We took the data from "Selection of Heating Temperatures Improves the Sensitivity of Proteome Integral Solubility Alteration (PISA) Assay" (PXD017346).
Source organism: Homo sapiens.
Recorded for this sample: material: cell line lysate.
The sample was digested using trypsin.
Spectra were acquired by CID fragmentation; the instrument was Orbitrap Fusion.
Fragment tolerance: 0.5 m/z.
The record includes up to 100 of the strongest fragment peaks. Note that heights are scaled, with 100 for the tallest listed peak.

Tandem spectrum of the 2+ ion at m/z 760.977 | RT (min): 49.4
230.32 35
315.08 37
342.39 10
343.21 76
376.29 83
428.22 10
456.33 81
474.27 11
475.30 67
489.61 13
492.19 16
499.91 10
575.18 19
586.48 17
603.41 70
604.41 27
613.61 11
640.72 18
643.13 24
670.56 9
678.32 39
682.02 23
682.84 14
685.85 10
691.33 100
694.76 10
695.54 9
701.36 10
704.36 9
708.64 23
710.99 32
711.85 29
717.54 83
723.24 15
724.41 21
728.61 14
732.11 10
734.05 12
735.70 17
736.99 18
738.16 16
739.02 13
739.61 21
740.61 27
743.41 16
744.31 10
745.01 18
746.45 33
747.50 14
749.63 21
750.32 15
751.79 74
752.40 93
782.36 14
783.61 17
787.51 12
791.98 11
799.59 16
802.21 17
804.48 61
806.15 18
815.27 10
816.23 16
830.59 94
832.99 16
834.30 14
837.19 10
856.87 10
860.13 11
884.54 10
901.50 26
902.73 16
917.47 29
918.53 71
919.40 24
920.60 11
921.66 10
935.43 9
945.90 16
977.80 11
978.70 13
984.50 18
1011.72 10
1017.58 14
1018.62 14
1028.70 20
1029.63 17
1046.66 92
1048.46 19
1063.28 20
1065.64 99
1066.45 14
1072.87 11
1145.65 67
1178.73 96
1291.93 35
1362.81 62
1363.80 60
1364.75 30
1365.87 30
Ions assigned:
376.29 y1 +K[TMT6plex]
475.30 y2 +V
604.41 y3 +E
691.33 y4 +S
804.48 y5 +L
918.53 y6 +N
1065.64 y7 +F
1178.73 y8 +L
343.21 b1 +[TMT6plex]-L
456.33 b2 +L
603.41 b3 +F
717.54 b4 +N
830.59 b5 +L
917.47 b6 +S
1046.66 b7 +E
1145.65 b8 +V
787.51 y5-NH3
901.50 y6-NH3
1018.62 a7
751.79 precursor-H2O(2+)
919.40 y6+i
1066.45 y7+i
Peptide: [TMT6plex]-LLFNLSEVK[TMT6plex] (99%)
Formula: C66[13C]8H123N13[15N]2O18; Calculated monoisotopic mass: 1519.9380 Da; Intensity explained: 48%; Cleavages seen: 8 of 8; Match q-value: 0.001; From protein: Protein MMS22-like (MMS22L, Q6ZRQ5); Protein positions: 859-867; Species: Homo sapiens; Precursor neutral mass: 1519.939 Da; Residues whose order the peaks leave open: none